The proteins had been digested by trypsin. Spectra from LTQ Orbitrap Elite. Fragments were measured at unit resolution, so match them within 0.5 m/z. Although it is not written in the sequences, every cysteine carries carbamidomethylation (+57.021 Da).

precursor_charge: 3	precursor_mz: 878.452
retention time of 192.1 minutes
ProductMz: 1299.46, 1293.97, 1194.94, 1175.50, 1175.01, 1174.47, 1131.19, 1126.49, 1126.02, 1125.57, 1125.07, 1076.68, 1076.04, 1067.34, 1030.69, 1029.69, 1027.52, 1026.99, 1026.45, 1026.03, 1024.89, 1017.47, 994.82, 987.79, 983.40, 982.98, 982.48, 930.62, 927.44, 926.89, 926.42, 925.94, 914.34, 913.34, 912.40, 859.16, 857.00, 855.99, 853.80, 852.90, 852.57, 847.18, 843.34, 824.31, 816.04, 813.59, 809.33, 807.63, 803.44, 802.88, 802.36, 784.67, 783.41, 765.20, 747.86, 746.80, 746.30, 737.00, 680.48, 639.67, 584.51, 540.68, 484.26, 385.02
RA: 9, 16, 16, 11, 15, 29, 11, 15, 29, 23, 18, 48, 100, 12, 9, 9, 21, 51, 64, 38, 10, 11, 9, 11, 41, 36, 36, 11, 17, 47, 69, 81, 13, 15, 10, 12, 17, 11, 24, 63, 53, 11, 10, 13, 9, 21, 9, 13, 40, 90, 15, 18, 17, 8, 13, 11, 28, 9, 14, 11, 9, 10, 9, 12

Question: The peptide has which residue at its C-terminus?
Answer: Arginine, i.e. R.

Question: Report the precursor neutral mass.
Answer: 2632.334 Da, found by subtracting 1.00728 from the m/z and multiplying the difference by 3.

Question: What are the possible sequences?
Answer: ADVVVVSIFVNPM(ox)QFDRPEDLAR - 99%

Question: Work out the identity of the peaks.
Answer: 385.02 = b4; 484.26 = b5; 746.30 = y12++; 783.41 = b8; 802.88 = y13++; 852.90 = y14++; 925.94 = y15++; 930.62 = b9; 982.98 = y16++; 1026.45 = y17++; 1029.69 = b10; 1125.07 = y19++; 1174.47 = y20++; 1194.94 = b21++

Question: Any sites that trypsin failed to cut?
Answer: Zero missed sites.

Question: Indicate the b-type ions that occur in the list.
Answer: b4, b5, b8, b9, b10 and b21.